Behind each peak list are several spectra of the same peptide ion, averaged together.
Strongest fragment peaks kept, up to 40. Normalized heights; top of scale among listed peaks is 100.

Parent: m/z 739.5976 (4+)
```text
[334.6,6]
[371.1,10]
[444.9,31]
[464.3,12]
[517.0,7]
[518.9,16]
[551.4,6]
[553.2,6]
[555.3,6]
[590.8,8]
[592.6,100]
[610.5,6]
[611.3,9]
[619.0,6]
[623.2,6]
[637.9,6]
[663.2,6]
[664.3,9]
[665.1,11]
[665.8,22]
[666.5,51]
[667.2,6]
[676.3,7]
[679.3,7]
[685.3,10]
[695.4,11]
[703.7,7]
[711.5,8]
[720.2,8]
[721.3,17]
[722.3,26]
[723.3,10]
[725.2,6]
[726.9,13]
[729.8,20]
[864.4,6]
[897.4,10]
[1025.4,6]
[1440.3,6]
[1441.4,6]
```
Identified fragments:
665.1 y5
722.3 y6
721.3 y12++
371.1 y3-H2O
555.3 a5
723.3 y6 M+1
Candidate peptides:
#1 VSMQHYDLLITDVNM[Oxidation]PNMDGFELTR: 30%
#2 VSMQHYDLLITDVNMPNM[Oxidation]DGFELTR: 20%
#3 VSM[Oxidation]QHYDLLITDVNMPNMDGFELTR: 10%
The site of the modification is ambiguous.

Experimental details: Sample origin: Escherichia coli. Fragmentation | CID. Fragment m/z values are accurate only to about 0.5.